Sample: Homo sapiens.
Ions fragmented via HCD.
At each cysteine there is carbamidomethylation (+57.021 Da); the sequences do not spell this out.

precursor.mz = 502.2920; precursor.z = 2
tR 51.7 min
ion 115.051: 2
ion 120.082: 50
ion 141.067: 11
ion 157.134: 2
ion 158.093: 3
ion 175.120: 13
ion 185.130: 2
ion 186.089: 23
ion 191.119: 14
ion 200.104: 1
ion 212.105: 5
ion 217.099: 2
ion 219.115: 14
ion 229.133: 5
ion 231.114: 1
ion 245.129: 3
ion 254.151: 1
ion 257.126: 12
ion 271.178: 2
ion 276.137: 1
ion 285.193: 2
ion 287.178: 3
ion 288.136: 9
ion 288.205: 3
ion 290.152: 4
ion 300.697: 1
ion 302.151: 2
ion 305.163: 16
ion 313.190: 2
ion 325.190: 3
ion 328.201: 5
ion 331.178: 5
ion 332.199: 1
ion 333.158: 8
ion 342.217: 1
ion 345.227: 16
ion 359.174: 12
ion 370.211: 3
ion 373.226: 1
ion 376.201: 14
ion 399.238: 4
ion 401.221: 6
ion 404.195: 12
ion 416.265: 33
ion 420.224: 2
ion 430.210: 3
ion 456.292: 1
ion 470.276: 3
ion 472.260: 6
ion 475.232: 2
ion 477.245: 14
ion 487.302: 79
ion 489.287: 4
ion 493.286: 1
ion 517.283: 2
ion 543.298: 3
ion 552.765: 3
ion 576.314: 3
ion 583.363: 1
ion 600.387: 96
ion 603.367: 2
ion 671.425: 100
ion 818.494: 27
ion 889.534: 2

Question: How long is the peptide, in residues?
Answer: The peptide has 11 residues.

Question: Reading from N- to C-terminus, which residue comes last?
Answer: Arginine, i.e. R.

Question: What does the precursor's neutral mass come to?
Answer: That works out to 1002.569 Da: (m/z − 1.00728) × 2.

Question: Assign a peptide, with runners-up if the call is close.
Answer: GGAFALAAGLR (99%)

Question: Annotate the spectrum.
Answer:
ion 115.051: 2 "b2"
ion 120.082: 50 "F immonium"
ion 141.067: 11 "unassigned"
ion 157.134: 2 "int(AL-CO)"
ion 158.093: 3 "a3"
ion 175.120: 13 "y1"
ion 185.130: 2 "int(AL)"
ion 186.089: 23 "b3"
ion 191.119: 14 "int(AF-CO)"
ion 200.104: 1 "int(AAG)"
ion 212.105: 5 "unassigned"
ion 217.099: 2 "unassigned"
ion 219.115: 14 "int(AF)"
ion 229.133: 5 "unassigned"
ion 231.114: 1 "unassigned"
ion 245.129: 3 "unassigned"
ion 254.151: 1 "unassigned"
ion 257.126: 12 "unassigned"
ion 271.178: 2 "y2-NH3"
ion 276.137: 1 "int(GAF)"
ion 285.193: 2 "unassigned"
ion 287.178: 3 "unassigned"
ion 288.136: 9 "unassigned"
ion 288.205: 3 "y2"
ion 290.152: 4 "int(AFA)"
ion 300.697: 1 "y6^2"
ion 302.151: 2 "unassigned"
ion 305.163: 16 "a4"
ion 313.190: 2 "int(LAAG)"
ion 325.190: 3 "unassigned"
ion 328.201: 5 "y3-NH3"
ion 331.178: 5 "unassigned"
ion 332.199: 1 "int(FAL)"
ion 333.158: 8 "b4"
ion 342.217: 1 "unassigned"
ion 345.227: 16 "y3"
ion 359.174: 12 "unassigned"
ion 370.211: 3 "unassigned"
ion 373.226: 1 "unassigned"
ion 376.201: 14 "a5"
ion 399.238: 4 "y4-NH3"
ion 401.221: 6 "unassigned"
ion 404.195: 12 "b5"
ion 416.265: 33 "y4"
ion 420.224: 2 "unassigned"
ion 430.210: 3 "unassigned"
ion 456.292: 1 "unassigned"
ion 470.276: 3 "y5-NH3"
ion 472.260: 6 "unassigned"
ion 475.232: 2 "unassigned"
ion 477.245: 14 "unassigned"
ion 487.302: 79 "y5"
ion 489.287: 4 "a6"
ion 493.286: 1 "parent-H2O^2"
ion 517.283: 2 "b6"
ion 543.298: 3 "unassigned"
ion 552.765: 3 "unassigned"
ion 576.314: 3 "unassigned"
ion 583.363: 1 "y6-NH3"
ion 600.387: 96 "y6"
ion 603.367: 2 "unassigned"
ion 671.425: 100 "y7"
ion 818.494: 27 "y8"
ion 889.534: 2 "y9"

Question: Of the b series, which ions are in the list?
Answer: b2, b3, b4, b5 and b6.